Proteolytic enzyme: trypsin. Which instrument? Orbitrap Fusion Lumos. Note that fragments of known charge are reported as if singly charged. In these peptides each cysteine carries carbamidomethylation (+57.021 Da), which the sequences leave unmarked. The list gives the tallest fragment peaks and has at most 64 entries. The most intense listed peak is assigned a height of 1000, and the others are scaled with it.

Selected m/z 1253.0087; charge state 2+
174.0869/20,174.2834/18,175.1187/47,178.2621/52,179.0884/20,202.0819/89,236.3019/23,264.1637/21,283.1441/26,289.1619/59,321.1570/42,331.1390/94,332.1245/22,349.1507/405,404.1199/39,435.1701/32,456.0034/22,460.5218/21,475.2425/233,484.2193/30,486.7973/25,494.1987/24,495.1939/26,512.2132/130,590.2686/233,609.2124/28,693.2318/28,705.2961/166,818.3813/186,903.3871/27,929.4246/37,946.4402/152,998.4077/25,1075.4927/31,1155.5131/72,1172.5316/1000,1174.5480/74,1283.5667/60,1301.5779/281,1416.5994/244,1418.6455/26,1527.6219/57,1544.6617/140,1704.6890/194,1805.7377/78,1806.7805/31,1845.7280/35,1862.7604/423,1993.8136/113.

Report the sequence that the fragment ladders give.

The uncharged mass of the precursor at m/z 1253.0087 (2+) is 2504.003 Da.

We read the y series from the C-terminus, starting from water plus a proton (19.018):
y1 175.1187: +156.1009 = R
y2 289.1619: +114.0432 = N
y3 475.2425: +186.0806 = W
y4 590.2686: +115.0261 = D
y5 705.2961: +115.0275 = D
y6 818.3813: +113.0852 = L/I
y7 946.4402: +128.0589 = Q
y8 1075.4927: +129.0525 = E
y9 1172.5316: +97.0389 = P
y10 1301.5779: +129.0463 = E
y11 1416.5994: +115.0215 = D
y12 1544.6617: +128.0623 = Q
y13 1704.6890: +160.0273 = C(+57.02)
y14 1805.7377: +101.0487 = T
y15 1862.7604: +57.0227 = G
y16 1993.8136: +131.0532 = M
Last y ion to whole peptide (MH+): 511.20 = an unread stretch

b ions: N-terminus first, starting mass one proton (1.007):
b2 202.0819: +201.0746 = a gap that fits N + S (order open)
b3 349.1507: +147.0688 = F
b4 512.2132: +163.0625 = Y

Combined: <201.0746>FYMGTCQDEPEQLDDWNR. These steps give only the mass of each gap. L is written for L/I.

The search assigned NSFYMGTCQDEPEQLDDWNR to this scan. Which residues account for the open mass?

The gap of 201.0746 is NS, calculated 201.075.
Peptide mass: 2504.001 Da (calculated).

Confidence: very strong
Annotated peaks: 175.1187 is y1 +R; 289.1619 is y2 +N; 475.2425 is y3 +W; 590.2686 is y4 +D; 705.2961 is y5 +D; 818.3813 is y6 +L; 946.4402 is y7 +Q; 1075.4927 is y8 +E; 1172.5316 is y9 +P; 1301.5779 is y10 +E; 1416.5994 is y11 +D; 1544.6617 is y12 +Q; 1704.6890 is y13 +C; 1805.7377 is y14 +T; 1862.7604 is y15 +G; 1993.8136 is y16 +M; 202.0819 is b2 +NS; 349.1507 is b3 +F; 512.2132 is b4 +Y; 1155.5131 is y9-NH3; 1283.5667 is y10-H2O; 1527.6219 is y12-NH3; 1845.7280 is y15-NH3; 331.1390 is b3-H2O; 332.1245 is b3-NH3; 494.1987 is b4-H2O; 495.1939 is b4-NH3; 174.0869 is a2; 321.1570 is a3; 484.2193 is a4